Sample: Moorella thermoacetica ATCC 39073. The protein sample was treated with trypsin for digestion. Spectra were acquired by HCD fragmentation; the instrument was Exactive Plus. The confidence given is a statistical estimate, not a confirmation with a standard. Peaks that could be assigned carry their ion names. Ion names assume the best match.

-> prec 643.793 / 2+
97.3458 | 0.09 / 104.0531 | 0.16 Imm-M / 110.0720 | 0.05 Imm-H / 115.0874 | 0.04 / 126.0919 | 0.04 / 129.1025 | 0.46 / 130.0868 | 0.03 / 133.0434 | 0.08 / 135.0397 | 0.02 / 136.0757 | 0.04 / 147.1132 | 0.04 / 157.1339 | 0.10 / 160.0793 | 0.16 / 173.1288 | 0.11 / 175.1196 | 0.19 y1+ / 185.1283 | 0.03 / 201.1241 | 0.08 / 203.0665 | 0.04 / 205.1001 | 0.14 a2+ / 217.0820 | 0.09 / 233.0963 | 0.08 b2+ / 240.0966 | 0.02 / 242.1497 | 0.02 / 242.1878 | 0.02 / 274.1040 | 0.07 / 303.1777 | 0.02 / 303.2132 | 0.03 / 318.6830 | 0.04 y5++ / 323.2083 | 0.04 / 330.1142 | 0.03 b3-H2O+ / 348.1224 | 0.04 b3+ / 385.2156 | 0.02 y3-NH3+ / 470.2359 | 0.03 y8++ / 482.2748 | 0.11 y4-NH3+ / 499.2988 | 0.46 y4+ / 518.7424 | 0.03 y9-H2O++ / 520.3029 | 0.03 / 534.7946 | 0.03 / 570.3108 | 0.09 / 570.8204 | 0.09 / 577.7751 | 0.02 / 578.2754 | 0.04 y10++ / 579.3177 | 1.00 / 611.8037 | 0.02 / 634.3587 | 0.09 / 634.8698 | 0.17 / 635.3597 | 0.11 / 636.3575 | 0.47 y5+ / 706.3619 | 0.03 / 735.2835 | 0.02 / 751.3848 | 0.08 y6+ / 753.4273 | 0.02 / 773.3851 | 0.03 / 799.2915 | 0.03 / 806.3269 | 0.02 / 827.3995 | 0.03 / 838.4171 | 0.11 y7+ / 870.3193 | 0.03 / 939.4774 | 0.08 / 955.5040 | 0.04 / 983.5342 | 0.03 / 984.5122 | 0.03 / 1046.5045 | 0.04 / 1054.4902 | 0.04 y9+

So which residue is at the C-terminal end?
R = arginine.

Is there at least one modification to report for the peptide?
Yes: deamidation on N6.

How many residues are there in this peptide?
11 amino acid residues.

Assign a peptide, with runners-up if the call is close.
MTDTSN(+0.98)HPNIR
Confidence in the match: confident, 99%
Also possible: -